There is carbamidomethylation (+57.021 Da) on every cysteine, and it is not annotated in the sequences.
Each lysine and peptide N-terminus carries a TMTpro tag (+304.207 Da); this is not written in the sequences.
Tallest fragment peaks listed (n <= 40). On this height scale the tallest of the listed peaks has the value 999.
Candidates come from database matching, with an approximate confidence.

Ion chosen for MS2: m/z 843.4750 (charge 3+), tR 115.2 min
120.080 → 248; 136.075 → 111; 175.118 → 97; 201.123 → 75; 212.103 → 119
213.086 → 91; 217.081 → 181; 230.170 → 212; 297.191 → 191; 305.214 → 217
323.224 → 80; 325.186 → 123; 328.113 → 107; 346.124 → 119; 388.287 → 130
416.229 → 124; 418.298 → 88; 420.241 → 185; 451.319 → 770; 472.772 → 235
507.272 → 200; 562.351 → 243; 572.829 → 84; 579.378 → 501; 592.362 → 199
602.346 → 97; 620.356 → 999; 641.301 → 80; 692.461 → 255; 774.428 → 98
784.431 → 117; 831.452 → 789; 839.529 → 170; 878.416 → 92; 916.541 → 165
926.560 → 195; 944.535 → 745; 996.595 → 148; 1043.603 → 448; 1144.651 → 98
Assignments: {"620.356": "b3", "831.452": "b6", "451.319": "y1", "944.535": "b7", "579.378": "y2", "1043.603": "b8", "692.461": "y3", "120.080": "immonium F", "562.351": "y2-NH3", "305.214": "intact tag", "507.272": "b2", "592.362": "a3", "926.560": "y5", "420.241": "b1", "217.081": "internal TD", "839.529": "y4", "916.541": "a7", "325.186": "internal LPGG", "212.103": "internal PGG", "346.124": "internal TDE", "784.431": "y11-NH3++", "328.113": "internal TDE-H2O", "774.428": "b5", "1144.651": "b9", "602.346": "b3-H2O", "201.123": "internal SL"}
Plausible peptides: {"DSLPGGIVTDETLSFIQK": "near certain, 99%"}
Modifications: only the fixed ones
Chemical formula: C101[13C]14H188N22[15N]4O36
Calculated mass: 2527.4031 Da
Bonds covered: 13 of 17
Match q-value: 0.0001
Neutral mass: 2527.403 Da

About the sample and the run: The sample originates from Mus musculus. Conditions of this sample: material: chondrocytes; extract: total protein (unenriched); fraction: 04. Proteins were subjected to digestion with trypsin. Instrument = Orbitrap Fusion Lumos.